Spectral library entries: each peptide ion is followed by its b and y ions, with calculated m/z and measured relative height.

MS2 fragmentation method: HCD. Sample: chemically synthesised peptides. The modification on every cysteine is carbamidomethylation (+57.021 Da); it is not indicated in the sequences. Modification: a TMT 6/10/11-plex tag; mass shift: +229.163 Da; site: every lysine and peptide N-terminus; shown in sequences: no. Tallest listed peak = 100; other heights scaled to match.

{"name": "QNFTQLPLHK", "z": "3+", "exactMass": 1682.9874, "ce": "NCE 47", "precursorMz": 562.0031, "msms": [[120.081, 55, "F immonium"], [257.171, 42, "y2 2+"], [313.713, 5, "y3 2+"], [358.229, 32, "b1"], [376.276, 100, "y1"], [472.272, 71, "b2"], [513.335, 47, "y2"], [619.340, 37, "b3"], [626.419, 13, "y3"], [720.388, 27, "b4"], [723.471, 17, "y4"], [848.446, 24, "b5"], [961.530, 4, "b6"]]}

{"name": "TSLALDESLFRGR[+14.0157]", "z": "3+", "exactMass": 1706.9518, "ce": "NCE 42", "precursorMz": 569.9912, "msms": [[189.135, 30, "y1"], [201.632, 3, "y3 2+"], [246.156, 25, "y2"], [275.166, 7, "y4 2+"], [331.218, 20, "b1"], [331.708, 7, "y5 2+"], [375.224, 54, "y6 2+"], [402.257, 3, "y3"], [418.250, 51, "b2"], [439.746, 100, "y7 2+"], [497.259, 7, "y8 2+"], [531.334, 67, "b3"], [549.326, 5, "y4"], [553.801, 5, "y9 2+"], [589.320, 7, "y10 2+"], [602.371, 89, "b4"], [645.862, 5, "y11 2+"], [662.410, 2, "y5"], [689.378, 10, "y12 2+"], [715.455, 14, "b5"], [731.909, 2, "b11 2+"], [749.442, 5, "y6"], [830.482, 36, "b6"], [878.484, 5, "y7"], [959.525, 6, "b7"], [993.511, 3, "y8"], [1046.557, 3, "b8"], [1106.595, 2, "y9"], [1177.632, 2, "y10"]]}

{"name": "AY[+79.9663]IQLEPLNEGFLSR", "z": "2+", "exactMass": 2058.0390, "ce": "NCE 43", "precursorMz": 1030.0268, "msms": [[175.119, 56, "y1"], [262.151, 17, "y2"], [301.207, 100, "b1"], [375.235, 11, "y3"], [522.303, 8, "y4"], [544.237, 92, "b2"], [579.325, 66, "y5"], [657.321, 39, "b3"], [708.367, 12, "y6"], [785.380, 74, "b4"], [822.410, 11, "y7"], [898.464, 23, "b5"], [935.495, 3, "y8"], [1027.506, 35, "b6"], [1032.547, 67, "y9"], [1161.590, 11, "y10"], [1274.674, 11, "y11"], [1402.733, 7, "y12"], [1515.817, 6, "y13"]]}

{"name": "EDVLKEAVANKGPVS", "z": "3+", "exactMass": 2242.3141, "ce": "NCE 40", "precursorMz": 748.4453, "msms": [[205.118, 3, "y2"], [302.171, 7, "y3"], [359.213, 22, "b1"], [474.240, 100, "b2"], [522.329, 22, "b5 2+"], [573.308, 33, "b3"], [586.850, 63, "b6 2+"], [622.369, 73, "b7 2+"], [671.903, 39, "b8 2+"], [686.392, 27, "b4"], [707.421, 25, "b9 2+"], [716.450, 26, "y5"], [764.443, 23, "b10 2+"], [779.472, 6, "y11 2+"], [830.493, 20, "y6"], [836.014, 6, "y12 2+"], [885.548, 19, "y13 2+"], [901.530, 32, "y7"], [943.062, 10, "y14 2+"], [1000.599, 14, "y8"], [1071.636, 13, "y9"], [1172.693, 7, "b6"], [1200.679, 7, "y10"], [1243.730, 8, "b7"], [1342.798, 7, "b8"]]}

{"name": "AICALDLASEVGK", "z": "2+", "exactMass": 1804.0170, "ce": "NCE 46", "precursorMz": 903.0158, "msms": [[301.207, 100, "b1"], [376.276, 14, "y1"], [414.291, 33, "b2"], [433.297, 21, "y2"], [532.366, 9, "y3"], [574.322, 30, "b3"], [645.359, 16, "b4"], [661.408, 2, "y4"], [748.440, 4, "y5"], [758.443, 5, "b5"], [819.477, 2, "y6"], [873.470, 27, "b6"], [932.561, 2, "y7"], [986.554, 4, "b7"], [1057.591, 2, "b8"]]}

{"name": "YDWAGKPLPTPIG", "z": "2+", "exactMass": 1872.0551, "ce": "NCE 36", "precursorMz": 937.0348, "msms": [[189.123, 3, "y2"], [286.176, 60, "y3"], [387.224, 5, "y4"], [393.234, 13, "b1"], [484.277, 13, "y5"], [508.260, 61, "b2"], [590.332, 65, "b6 2+"], [638.858, 18, "b7 2+"], [695.400, 100, "b8 2+"], [743.927, 6, "b9 2+"], [765.377, 15, "b4"], [794.450, 50, "b10 2+"], [822.398, 9, "b5"], [842.977, 2, "b11 2+"], [899.519, 6, "b12 2+"], [1051.671, 2, "y8"], [1108.693, 4, "y9"], [1179.656, 26, "b6"], [1276.709, 3, "b7"], [1365.809, 4, "y11"], [1389.793, 12, "b8"], [1480.836, 2, "y12"], [1587.894, 1, "b10"]]}